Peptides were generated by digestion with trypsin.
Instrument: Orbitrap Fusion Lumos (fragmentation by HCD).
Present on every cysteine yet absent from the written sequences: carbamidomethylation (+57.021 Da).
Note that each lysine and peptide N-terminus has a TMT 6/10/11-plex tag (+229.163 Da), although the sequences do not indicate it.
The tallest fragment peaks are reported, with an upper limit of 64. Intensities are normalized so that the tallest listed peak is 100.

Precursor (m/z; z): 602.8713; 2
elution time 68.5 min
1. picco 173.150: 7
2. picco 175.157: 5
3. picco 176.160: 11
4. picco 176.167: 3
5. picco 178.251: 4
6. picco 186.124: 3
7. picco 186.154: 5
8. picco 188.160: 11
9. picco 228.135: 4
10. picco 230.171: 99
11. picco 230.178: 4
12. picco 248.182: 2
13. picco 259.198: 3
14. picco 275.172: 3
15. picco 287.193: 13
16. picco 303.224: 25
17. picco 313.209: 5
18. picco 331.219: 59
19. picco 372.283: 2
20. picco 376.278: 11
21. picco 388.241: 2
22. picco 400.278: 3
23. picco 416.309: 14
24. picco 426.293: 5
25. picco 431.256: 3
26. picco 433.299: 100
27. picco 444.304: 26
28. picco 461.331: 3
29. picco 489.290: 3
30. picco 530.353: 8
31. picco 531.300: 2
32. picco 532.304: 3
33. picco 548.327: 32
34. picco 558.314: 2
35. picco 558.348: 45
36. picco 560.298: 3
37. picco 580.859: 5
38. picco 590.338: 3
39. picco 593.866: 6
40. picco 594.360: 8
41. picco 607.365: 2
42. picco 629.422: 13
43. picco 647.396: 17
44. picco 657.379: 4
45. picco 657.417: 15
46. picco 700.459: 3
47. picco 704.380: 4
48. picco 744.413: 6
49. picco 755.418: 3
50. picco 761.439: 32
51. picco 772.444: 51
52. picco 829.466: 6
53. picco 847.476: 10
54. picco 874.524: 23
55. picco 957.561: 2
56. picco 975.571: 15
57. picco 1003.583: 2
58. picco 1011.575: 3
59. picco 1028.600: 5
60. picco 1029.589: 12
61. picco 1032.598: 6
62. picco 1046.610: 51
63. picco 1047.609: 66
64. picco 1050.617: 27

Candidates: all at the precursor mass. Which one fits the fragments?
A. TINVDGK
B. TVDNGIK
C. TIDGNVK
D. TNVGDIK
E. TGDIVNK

(A)
Matched b and y ions: 12 for A, 4 for B, 6 for C, 4 for D and 5 for E.

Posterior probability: 99%
Matched peaks: 433.30 y2 | 230.17 whole tag | 331.22 b1 | 772.44 b5 | 558.35 b3 | 548.33 y3 | 761.44 y5 | 444.30 b2 | 303.22 a1 | 874.52 y6 | 647.40 y4 | 657.42 b4 | 416.31 a2 | 629.42 a4 | 376.28 y1 | 530.35 a3 | 594.36 precursor-NH3^2 | 593.87 precursor-H2O^2 | 829.47 b6 | 744.41 y5-NH3 | 426.29 b2-H2O | 228.14 IN internal | 755.42 b5-NH3 | 531.30 y3-NH3